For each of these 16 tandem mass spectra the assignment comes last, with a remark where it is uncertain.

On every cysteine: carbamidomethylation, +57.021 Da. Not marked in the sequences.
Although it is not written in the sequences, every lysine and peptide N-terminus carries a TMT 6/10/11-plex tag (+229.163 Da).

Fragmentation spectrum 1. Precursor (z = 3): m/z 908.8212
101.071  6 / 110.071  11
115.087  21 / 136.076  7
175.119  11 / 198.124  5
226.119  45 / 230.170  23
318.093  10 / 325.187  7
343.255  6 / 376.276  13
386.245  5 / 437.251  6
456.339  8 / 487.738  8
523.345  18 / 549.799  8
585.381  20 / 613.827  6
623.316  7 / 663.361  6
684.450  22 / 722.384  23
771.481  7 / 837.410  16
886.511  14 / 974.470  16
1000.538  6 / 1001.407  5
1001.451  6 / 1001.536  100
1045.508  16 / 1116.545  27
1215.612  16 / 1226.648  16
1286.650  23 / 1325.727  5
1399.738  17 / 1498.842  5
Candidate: LLEVSDDPQVLAVAAHDVGEYVR
Estimated confidence: 99%
Competing matches: none in contention
PTMs: only the fixed ones
Calculated monoisotopic mass: 2723.4333 Da
Source protein: V-type proton ATPase subunit H (Atp6v1h, A0A8I5ZWI2)
Stretches of unproven order: P8-Q9, G19-E20, Y21-V22
Assignments:
* 175.119 = y1
* 437.251 = y3
* 623.316 = y5
* 722.384 = y6
* 837.410 = y7
* 974.470 = y8
* 487.738 = y8^2+
* 1045.508 = y9
* 1116.545 = y10
* 1215.612 = y11
* 1286.650 = y12
* 1399.738 = y13
* 343.255 = b1
* 456.339 = b2
* 585.381 = b3
* 684.450 = b4
* 771.481 = b5
* 886.511 = b6
* 1001.536 = b7
* 1226.648 = b9
* 1325.727 = b10
* 198.124 = int PQ-CO
* 226.119 = int PQ
* 318.093 = int SDD
* 325.187 = int PQV
* 101.071 = imm. Q
* 110.071 = imm. H
* 136.076 = imm. Y
* 230.170 = cleaved tag

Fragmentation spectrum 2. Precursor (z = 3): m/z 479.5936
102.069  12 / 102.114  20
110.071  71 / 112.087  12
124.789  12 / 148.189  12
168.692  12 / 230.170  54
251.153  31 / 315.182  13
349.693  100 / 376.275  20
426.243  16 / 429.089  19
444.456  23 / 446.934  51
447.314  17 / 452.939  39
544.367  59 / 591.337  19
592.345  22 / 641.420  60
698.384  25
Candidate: DRQS(ph)PPAK
Estimated confidence: 99%
Competing matches: none in contention
PTMs: phosphorylation on S4
Calculated monoisotopic mass: 1435.7590 Da
Stretches of unproven order: D1-R2
Assignments:
* 376.275 = y1
* 447.314 = y2
* 544.367 = y3
* 641.420 = y4
* 251.153 = b2^2+
* 315.182 = b3^2+
* 698.384 = b4-H3PO4
* 349.693 = b4-H3PO4^2+
* 446.934 = prec-H3PO4^3+
* 112.087 = imm. R-NH3
* 230.170 = cleaved tag

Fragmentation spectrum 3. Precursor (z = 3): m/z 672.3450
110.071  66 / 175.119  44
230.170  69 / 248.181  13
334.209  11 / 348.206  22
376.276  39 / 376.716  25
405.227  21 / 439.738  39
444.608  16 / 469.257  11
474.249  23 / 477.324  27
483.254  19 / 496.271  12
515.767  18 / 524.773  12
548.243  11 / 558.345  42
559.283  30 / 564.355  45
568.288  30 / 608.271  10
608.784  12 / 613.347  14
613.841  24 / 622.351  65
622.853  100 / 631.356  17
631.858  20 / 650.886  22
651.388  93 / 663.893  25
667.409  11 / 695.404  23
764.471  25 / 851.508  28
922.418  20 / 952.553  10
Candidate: ISQHGGS(ph)STSLSSTK
Estimated confidence: 85%
Competing matches: ISQHGGSS(ph)TSLSSTK [10%]
PTMs: phosphorylation on S7
Calculated monoisotopic mass: 2014.0138 Da
Source protein: Serine/threonine-protein kinase DCLK1 (Dclk1, O08875)
Stretches of unproven order: I1-Q3, S7-S8
Assignments (first sequence):
* 376.276 = y1
* 477.324 = y2
* 564.355 = y3
* 651.388 = y4
* 764.471 = y5
* 851.508 = y6
* 952.553 = y7
* 558.345 = b3
* 695.404 = b4
* 348.206 = b4^2+
* 376.716 = b5^2+
* 405.227 = b6^2+
* 439.738 = b7-H3PO4^2+
* 483.254 = b8-H3PO4^2+
* 667.409 = a4
* 110.071 = imm. H
* 230.170 = cleaved tag

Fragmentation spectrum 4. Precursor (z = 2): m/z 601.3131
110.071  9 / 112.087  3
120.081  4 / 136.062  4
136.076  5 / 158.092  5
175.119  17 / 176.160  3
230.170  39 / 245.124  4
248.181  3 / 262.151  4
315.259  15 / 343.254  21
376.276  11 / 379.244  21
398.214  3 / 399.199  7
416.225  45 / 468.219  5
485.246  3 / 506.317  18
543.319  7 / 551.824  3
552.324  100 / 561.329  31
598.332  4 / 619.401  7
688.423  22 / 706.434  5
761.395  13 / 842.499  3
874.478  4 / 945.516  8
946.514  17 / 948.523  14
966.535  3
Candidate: IYLS(ph)PGSR
Estimated confidence: 99%
Competing matches: none in contention
PTMs: phosphorylation on S4
Calculated monoisotopic mass: 1200.6107 Da
Source protein: Cyclin-dependent kinase inhibitor 1A (Cdkn1a, A0ABK0LKC2)
Stretches of unproven order: P5-G6
Assignments:
* 175.119 = y1
* 262.151 = y2
* 416.225 = y4
* 343.254 = b1
* 506.317 = b2
* 619.401 = b3
* 158.092 = y1-NH3
* 245.124 = y2-NH3
* 398.214 = y4-H2O
* 399.199 = y4-NH3
* 485.246 = y5-H3PO4
* 598.332 = y6-H3PO4
* 761.395 = y7-H3PO4
* 688.423 = b4-H3PO4
* 842.499 = b6-H3PO4
* 315.259 = a1
* 552.324 = prec-H3PO4^2+
* 112.087 = imm. R-NH3
* 136.076 = imm. Y
* 230.170 = cleaved tag

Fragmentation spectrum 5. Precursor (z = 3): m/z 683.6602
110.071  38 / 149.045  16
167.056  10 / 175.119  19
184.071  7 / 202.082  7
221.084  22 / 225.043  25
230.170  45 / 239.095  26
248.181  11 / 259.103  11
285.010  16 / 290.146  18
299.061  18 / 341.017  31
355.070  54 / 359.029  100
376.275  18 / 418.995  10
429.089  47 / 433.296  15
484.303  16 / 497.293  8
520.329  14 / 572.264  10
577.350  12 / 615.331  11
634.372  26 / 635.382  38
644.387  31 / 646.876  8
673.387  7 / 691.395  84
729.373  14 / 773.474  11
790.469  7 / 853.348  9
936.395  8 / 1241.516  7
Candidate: TNS(ph)TGGSSGNSVGGGSGK
Estimated confidence: 50%
Competing matches: TNST(ph)GGSSGNSVGGGSGK [25%]; T(ph)NSTGGSSGNSVGGGSGK [15%]
Source protein: ELKS/Rab6-interacting/CAST family member 1 (Erc1, Q811U3)
Assignments (first sequence):
* 376.275 = y1
* 433.296 = y2
* 520.329 = y3
* 577.350 = y4
* 634.372 = y5
* 691.395 = y6
* 790.469 = y7
* 673.387 = y6-H2O
* 615.331 = b4-H3PO4
* 729.373 = b6-H3PO4
* 184.071 = int GGS-H2O
* 202.082 = int GGS
* 259.103 = int SGN
* 230.170 = cleaved tag

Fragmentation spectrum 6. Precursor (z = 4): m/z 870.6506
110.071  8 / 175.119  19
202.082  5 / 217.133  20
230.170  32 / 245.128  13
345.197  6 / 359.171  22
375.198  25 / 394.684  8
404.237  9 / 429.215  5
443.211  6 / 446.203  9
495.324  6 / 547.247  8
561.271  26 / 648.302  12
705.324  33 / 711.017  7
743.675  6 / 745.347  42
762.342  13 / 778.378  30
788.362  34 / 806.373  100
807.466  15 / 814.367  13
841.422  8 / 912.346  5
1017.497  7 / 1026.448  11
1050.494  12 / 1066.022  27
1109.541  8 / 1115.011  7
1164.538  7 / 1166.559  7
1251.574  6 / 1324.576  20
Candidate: DTDSGTPFNSPGSAHKPSNPDS(ph)PTGDAER
Estimated confidence: 98%
Competing matches: none in contention
PTMs: phosphorylation on S22
Calculated monoisotopic mass: 3478.5680 Da
Source protein: polynucleotide adenylyltransferase (Papolg, A6JQ80)
Stretches of unproven order: T2-D3, P7-F8, P11-D21, P23-T24, G25-D26, A27-E28
Assignments:
* 175.119 = y1
* 375.198 = y3
* 547.247 = y5
* 745.347 = y7
* 912.346 = y8
* 1115.011 = y19^2+
* 743.675 = y19^3+
* 345.197 = b1
* 561.271 = b3
* 648.302 = b4
* 705.324 = b5
* 806.373 = b6
* 1050.494 = b8
* 1164.538 = b9
* 1251.574 = b10
* 814.367 = y8-H3PO4
* 1026.448 = y10-H3PO4
* 1324.576 = y13-H3PO4
* 841.422 = y14-H3PO4^2+
* 1017.497 = y18-H3PO4^2+
* 1066.022 = y19-H3PO4^2+
* 1109.541 = y20-H3PO4^2+
* 1166.559 = y21-H3PO4^2+
* 788.362 = b6-H2O
* 778.378 = a6
* 202.082 = int NS
* 217.133 = int PF-CO
* 245.128 = int PF
* 359.171 = int PFN
* 446.203 = int PFNS
* 495.324 = int HK
* 807.466 = int PGSAHK
* 110.071 = imm. H
* 230.170 = cleaved tag

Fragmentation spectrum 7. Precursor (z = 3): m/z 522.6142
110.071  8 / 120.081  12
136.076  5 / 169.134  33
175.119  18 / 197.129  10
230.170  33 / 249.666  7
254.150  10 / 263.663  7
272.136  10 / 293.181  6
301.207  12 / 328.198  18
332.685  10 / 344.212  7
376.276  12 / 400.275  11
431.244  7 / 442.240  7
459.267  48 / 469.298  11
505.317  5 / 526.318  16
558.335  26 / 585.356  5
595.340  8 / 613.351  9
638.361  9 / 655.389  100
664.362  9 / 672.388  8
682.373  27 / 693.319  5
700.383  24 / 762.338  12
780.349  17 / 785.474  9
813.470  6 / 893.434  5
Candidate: AVS(ph)GSSLPVGINR
Estimated confidence: 99%
Competing matches: none in contention
PTMs: phosphorylation on S3
Calculated monoisotopic mass: 1564.8177 Da
Stretches of unproven order: S3-L7, G10-N12
Assignments:
* 175.119 = y1
* 459.267 = y4
* 558.335 = y5
* 655.389 = y6
* 328.198 = y6^2+
* 301.207 = b1
* 400.275 = b2
* 272.136 = y2-NH3
* 442.240 = y4-NH3
* 638.361 = y6-NH3
* 469.298 = b3-H3PO4
* 526.318 = b4-H3PO4
* 613.351 = b5-H3PO4
* 693.319 = b5-H2O
* 700.383 = b6-H3PO4
* 780.349 = b6-H2O
* 813.470 = b7-H3PO4
* 893.434 = b7-H2O
* 169.134 = int PV-CO
* 197.129 = int PV
* 254.150 = int PVG
* 230.170 = cleaved tag

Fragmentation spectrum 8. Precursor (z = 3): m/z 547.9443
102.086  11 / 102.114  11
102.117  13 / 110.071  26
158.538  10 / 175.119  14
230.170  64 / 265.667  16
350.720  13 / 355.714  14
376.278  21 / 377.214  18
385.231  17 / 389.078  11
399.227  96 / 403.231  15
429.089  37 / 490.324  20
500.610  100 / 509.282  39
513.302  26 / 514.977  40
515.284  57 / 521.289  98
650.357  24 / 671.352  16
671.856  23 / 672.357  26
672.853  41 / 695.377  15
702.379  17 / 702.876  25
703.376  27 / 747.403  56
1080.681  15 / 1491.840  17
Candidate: GSRPT(ph)SPCNK
Estimated confidence: 50%
Competing matches: GSRPTS(ph)PCNK [45%]
Source protein: Nuclear factor of activated T-cells 1 (Nfatc1, A0ABK0LCC3)
Assignments (first sequence):
* 376.278 = y1
* 490.324 = y2
* 650.357 = y3
* 747.403 = y4
* 265.667 = b3^2+
* 513.302 = b3-NH3
* 355.714 = b5-H3PO4^2+
* 399.227 = b6-H3PO4^2+
* 515.284 = prec-H3PO4^3+
* 230.170 = cleaved tag

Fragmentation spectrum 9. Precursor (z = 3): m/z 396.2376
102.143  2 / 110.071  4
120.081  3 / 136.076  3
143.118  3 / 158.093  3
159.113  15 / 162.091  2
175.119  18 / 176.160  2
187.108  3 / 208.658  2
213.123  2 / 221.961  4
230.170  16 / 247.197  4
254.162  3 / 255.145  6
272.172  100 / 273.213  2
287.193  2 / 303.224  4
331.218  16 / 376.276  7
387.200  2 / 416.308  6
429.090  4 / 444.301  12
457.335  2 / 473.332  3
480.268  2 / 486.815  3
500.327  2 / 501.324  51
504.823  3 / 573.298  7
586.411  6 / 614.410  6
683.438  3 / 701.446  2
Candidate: TIGISVDPR
Estimated confidence: 99%
Competing matches: none in contention
PTMs: only the fixed ones
Calculated monoisotopic mass: 1185.6920 Da
Stretches of unproven order: none
Assignments:
* 175.119 = y1
* 272.172 = y2
* 387.200 = y3
* 573.298 = y5
* 331.218 = b1
* 444.301 = b2
* 501.324 = b3
* 614.410 = b4
* 701.446 = b5
* 158.093 = y1-NH3
* 254.162 = y2-H2O
* 255.145 = y2-NH3
* 683.438 = b5-H2O
* 303.224 = a1
* 416.308 = a2
* 473.332 = a3
* 586.411 = a4
* 159.113 = int SV-CO
* 187.108 = int SV
* 230.170 = cleaved tag

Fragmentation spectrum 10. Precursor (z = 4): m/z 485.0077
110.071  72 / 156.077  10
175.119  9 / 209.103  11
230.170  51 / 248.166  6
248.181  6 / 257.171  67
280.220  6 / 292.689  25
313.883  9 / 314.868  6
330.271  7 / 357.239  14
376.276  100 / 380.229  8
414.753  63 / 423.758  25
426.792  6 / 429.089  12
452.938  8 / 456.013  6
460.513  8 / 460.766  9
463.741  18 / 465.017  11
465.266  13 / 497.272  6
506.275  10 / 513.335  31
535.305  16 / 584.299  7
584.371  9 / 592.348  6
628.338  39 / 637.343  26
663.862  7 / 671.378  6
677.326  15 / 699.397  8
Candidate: KGS(ph)DPSGADAHK
Estimated confidence: 99%
Competing matches: none in contention
PTMs: phosphorylation on S3
Calculated monoisotopic mass: 1936.0024 Da
Source protein: Erythrocyte membrane protein band 4.1-like 2 (Epb41l2, A0A0G2K162)
Stretches of unproven order: K1-D4, P5-G7
Assignments:
* 376.276 = y1
* 513.335 = y2
* 257.171 = y2^2+
* 584.371 = y3
* 292.689 = y3^2+
* 699.397 = y4
* 506.275 = y8^2+
* 463.741 = b4^2+
* 584.299 = b7^2+
* 677.326 = b9^2+
* 497.272 = y8-H2O^2+
* 357.239 = b3-H3PO4^2+
* 414.753 = b4-H3PO4^2+
* 535.305 = b7-H3PO4^2+
* 628.338 = b9-H3PO4^2+
* 663.862 = b10-H3PO4^2+
* 460.513 = prec-H3PO4^4+
* 209.103 = int AH
* 110.071 = imm. H
* 230.170 = cleaved tag
* 460.766 = prec-H3PO4^4+ iso1

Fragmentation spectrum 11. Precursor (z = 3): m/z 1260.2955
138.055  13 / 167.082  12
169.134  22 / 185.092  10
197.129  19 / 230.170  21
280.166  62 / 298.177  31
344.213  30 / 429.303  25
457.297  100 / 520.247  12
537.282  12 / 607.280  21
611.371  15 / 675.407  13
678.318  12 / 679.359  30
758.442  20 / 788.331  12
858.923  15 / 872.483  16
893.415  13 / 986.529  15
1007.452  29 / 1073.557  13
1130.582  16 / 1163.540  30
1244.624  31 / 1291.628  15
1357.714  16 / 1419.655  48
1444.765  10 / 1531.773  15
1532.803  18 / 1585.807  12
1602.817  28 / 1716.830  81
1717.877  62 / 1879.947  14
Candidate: NIPGFNNSGNISSAPVTYPSIGAQGVNNTASGSNSR
Estimated confidence: 99%
Competing matches: none in contention
PTMs: only the fixed ones
Calculated monoisotopic mass: 3777.8509 Da
Source protein: ATP-dependent RNA helicase DDX42 (Ddx42, A0A8I5ZLP6)
Stretches of unproven order: P3-G4, P15-Y18, P19-I21, G22-Q24, G25-V26, N28-T29, G32-R36
Assignments:
* 520.247 = y5
* 607.280 = y6
* 678.318 = y7
* 893.415 = y9
* 1007.452 = y10
* 1163.540 = y12
* 1419.655 = y15
* 1716.830 = y18
* 858.923 = y18^2+
* 344.213 = b1
* 457.297 = b2
* 611.371 = b4
* 758.442 = b5
* 872.483 = b6
* 986.529 = b7
* 1073.557 = b8
* 1130.582 = b9
* 1244.624 = b10
* 1357.714 = b11
* 1531.773 = b13
* 1602.817 = b14
* 429.303 = a2
* 167.082 = int PS-H2O
* 169.134 = int PV-CO
* 185.092 = int PS
* 197.129 = int PV
* 280.166 = int PVT-H2O
* 298.177 = int PVT
* 230.170 = cleaved tag

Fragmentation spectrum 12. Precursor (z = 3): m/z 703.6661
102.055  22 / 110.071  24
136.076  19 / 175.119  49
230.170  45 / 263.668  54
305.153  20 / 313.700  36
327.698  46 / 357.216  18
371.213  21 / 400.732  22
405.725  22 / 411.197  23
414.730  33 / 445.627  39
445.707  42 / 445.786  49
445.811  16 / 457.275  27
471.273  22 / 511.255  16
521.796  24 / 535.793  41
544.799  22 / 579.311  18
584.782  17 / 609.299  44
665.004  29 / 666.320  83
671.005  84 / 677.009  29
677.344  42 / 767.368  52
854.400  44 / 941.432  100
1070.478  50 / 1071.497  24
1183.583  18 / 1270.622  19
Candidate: RAS(ph)QSSLESSTGPSYSR
Estimated confidence: 98%
Competing matches: none in contention
PTMs: phosphorylation on S3
Calculated monoisotopic mass: 2107.9738 Da
Source protein: Regulating synaptic membrane exocytosis protein 2 (Rims2, Q9JIS1)
Stretches of unproven order: R1-L7, P13-S16
Assignments:
* 175.119 = y1
* 609.299 = y5
* 305.153 = y5^2+
* 666.320 = y6
* 767.368 = y7
* 854.400 = y8
* 941.432 = y9
* 1070.478 = y10
* 584.782 = b8^2+
* 263.668 = b3-H3PO4^2+
* 327.698 = b4-H3PO4^2+
* 371.213 = b5-H3PO4^2+
* 411.197 = b5-H2O^2+
* 414.730 = b6-H3PO4^2+
* 471.273 = b7-H3PO4^2+
* 511.255 = b7-H2O^2+
* 535.793 = b8-H3PO4^2+
* 579.311 = b9-H3PO4^2+
* 671.005 = prec-H3PO4^3+
* 102.055 = imm. E
* 136.076 = imm. Y
* 230.170 = cleaved tag

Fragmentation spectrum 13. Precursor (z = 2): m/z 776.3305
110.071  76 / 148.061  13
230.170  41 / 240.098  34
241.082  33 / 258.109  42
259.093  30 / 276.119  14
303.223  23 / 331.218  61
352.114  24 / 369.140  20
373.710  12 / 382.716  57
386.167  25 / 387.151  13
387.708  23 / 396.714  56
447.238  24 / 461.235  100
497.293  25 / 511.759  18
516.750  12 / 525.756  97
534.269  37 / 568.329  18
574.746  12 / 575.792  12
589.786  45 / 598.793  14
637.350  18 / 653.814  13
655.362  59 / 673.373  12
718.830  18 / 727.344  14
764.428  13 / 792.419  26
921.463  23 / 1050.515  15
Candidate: TPS(ph)ASHEEQQE
Estimated confidence: 85%
Competing matches: TPSAS(ph)HEEQQE [10%]
PTMs: phosphorylation on S3
Calculated monoisotopic mass: 1550.6453 Da
Source protein: Small glutamine-rich tetratricopeptide repeat-containing protein alpha (Sgta, O70593)
Stretches of unproven order: P2-E8
Assignments (first sequence):
* 148.061 = y1
* 276.119 = y2
* 331.218 = b1
* 574.746 = b8^2+
* 258.109 = y2-H2O
* 259.093 = y2-NH3
* 386.167 = y3-H2O
* 387.151 = y3-NH3
* 497.293 = b3-H3PO4
* 568.329 = b4-H3PO4
* 655.362 = b5-H3PO4
* 792.419 = b6-H3PO4
* 396.714 = b6-H3PO4^2+
* 921.463 = b7-H3PO4
* 461.235 = b7-H3PO4^2+
* 1050.515 = b8-H3PO4
* 525.756 = b8-H3PO4^2+
* 589.786 = b9-H3PO4^2+
* 653.814 = b10-H3PO4^2+
* 303.223 = a1
* 727.344 = prec-H3PO4^2+
* 110.071 = imm. H
* 230.170 = cleaved tag

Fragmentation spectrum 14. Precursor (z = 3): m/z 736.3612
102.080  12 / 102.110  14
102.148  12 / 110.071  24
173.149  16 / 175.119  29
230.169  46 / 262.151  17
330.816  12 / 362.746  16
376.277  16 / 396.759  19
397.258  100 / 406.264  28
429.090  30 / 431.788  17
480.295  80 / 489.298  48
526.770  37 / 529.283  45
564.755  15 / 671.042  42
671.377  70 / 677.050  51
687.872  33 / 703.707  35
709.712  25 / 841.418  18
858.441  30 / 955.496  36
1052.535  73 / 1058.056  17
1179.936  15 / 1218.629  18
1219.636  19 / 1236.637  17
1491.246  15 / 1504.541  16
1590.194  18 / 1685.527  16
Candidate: KHS(ph)PS(ph)PPPPTATESR
Estimated confidence: 99%
Competing matches: none in contention
PTMs: phosphorylation on S3 and phosphorylation on S5
Calculated monoisotopic mass: 2206.0590 Da
Stretches of unproven order: K1-H2, S3-S5, P8-E13
Assignments:
* 175.119 = y1
* 262.151 = y2
* 858.441 = y8
* 1052.535 = y10
* 526.770 = y10^2+
* 362.746 = b2^2+
* 397.258 = b3-H3PO4^2+
* 529.283 = b5-H3PO4^2+
* 703.707 = prec-H3PO4^3+
* 110.071 = imm. H
* 230.169 = cleaved tag

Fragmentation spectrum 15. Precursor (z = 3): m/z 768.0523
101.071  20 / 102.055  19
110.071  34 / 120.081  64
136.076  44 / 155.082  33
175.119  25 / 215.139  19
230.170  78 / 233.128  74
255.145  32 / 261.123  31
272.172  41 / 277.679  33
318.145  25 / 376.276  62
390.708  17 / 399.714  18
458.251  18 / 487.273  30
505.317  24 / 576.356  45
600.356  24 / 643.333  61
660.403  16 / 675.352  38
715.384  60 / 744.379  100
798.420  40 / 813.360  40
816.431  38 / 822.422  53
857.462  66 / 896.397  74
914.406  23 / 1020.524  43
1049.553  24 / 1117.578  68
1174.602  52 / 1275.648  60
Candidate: TS(ph)SLDTITGPYLTGQWPR
Estimated confidence: 50%
Competing matches: TSS(ph)LDTITGPYLTGQWPR [40%]; T(ph)SSLDTITGPYLTGQWPR [5%]
Source protein: Glucocorticoid-induced transcript 1 protein (Glcci1, A0A0G2JU60)
Assignments (first sequence):
* 175.119 = y1
* 272.172 = y2
* 458.251 = y3
* 643.333 = y5
* 744.379 = y6
* 857.462 = y7
* 1020.524 = y8
* 1117.578 = y9
* 1174.602 = y10
* 1275.648 = y11
* 813.360 = b5
* 914.406 = b6
* 255.145 = y2-NH3
* 487.273 = b3-H3PO4
* 600.356 = b4-H3PO4
* 715.384 = b5-H3PO4
* 816.431 = b6-H3PO4
* 896.397 = b6-H2O
* 155.082 = int GP
* 215.139 = int TI
* 233.128 = int PY-CO
* 261.123 = int PY
* 318.145 = int GPY
* 101.071 = imm. Q
* 136.076 = imm. Y
* 230.170 = cleaved tag

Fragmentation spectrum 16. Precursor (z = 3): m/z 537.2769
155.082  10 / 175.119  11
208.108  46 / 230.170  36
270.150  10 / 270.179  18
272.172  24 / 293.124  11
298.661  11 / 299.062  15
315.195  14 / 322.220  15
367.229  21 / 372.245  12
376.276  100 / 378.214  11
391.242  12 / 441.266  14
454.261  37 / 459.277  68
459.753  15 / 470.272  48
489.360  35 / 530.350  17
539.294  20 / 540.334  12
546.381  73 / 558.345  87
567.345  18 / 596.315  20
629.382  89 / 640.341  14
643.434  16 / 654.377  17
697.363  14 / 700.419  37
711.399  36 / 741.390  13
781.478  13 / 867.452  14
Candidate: AASVAAATTS(ph)PTPR
Estimated confidence: 95%
Competing matches: none in contention
PTMs: phosphorylation on S10
Calculated monoisotopic mass: 1608.8075 Da
Stretches of unproven order: A1-A2, A7-S10, P11-T12
Assignments:
* 175.119 = y1
* 272.172 = y2
* 470.272 = y4
* 372.245 = b2
* 459.277 = b3
* 558.345 = b4
* 629.382 = b5
* 700.419 = b6
* 539.294 = y5-H3PO4
* 270.150 = y5-H3PO4^2+
* 640.341 = y6-H3PO4
* 741.390 = y7-H3PO4
* 441.266 = b3-H2O
* 540.334 = b4-H2O
* 530.350 = a4
* 230.170 = cleaved tag

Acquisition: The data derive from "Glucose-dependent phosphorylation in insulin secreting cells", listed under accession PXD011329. The sample is from Rattus norvegicus. RIPA lysis, TCEP reduction, iodoacetamide alkylation, methanol/chloroform precipitation, trypsin/LysC digestion, TMT10plex labelling and pooling, TiO2 phosphopeptide enrichment; nano RP-LC MS/MS on an LTQ Orbitrap Elite with C18 PepMap columns. Proteolysis was carried out with trypsin. Instrument of acquisition: LTQ Orbitrap Elite.